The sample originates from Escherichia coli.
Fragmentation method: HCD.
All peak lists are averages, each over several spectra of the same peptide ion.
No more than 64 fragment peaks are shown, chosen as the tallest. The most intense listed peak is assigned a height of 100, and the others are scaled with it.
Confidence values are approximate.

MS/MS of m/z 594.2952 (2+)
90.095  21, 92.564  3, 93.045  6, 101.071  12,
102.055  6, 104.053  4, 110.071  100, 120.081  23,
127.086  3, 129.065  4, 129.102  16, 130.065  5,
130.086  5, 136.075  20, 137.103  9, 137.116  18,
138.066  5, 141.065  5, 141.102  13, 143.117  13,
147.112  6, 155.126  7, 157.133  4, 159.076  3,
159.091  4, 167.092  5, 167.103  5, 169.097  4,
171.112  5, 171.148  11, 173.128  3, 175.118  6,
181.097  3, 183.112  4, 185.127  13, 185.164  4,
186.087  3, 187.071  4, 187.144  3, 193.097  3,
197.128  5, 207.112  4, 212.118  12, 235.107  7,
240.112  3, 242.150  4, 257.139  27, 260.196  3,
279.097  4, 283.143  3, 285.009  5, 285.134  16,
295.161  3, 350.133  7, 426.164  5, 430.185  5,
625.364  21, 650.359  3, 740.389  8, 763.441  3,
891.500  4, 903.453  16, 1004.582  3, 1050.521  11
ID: HFYDALQGAR[Label:13C(6)15N(4)]
Estimated confidence: near certain
PTMs: a heavy SILAC label on R10
Molecular formula: C47[13C]6H76N12[15N]4O15
Monoisotopic mass: 1186.5759 Da
Matched intensity: 54%
Protein: Tryptophan biosynthesis protein TrpCF (trpC, P00909)
Protein positions: 39-48
Fragment matches: 101.071 is Q immonium, 110.071 is H immonium, 120.081 is F immonium, 129.065 is internal-GA, 136.075 is Y immonium, 159.076 is internal-DA-CO, 185.127 is y1, 186.087 is internal-QG, 187.071 is internal-DA, 242.150 is internal-LQ, 257.139 is a2, 279.097 is internal-YD, 285.134 is b2, 350.133 is internal-YDA, 426.164 is internal-FYD, 430.185 is b3-H2O, 625.364 is y6, 740.389 is y7, 903.453 is y8, 1050.521 is y9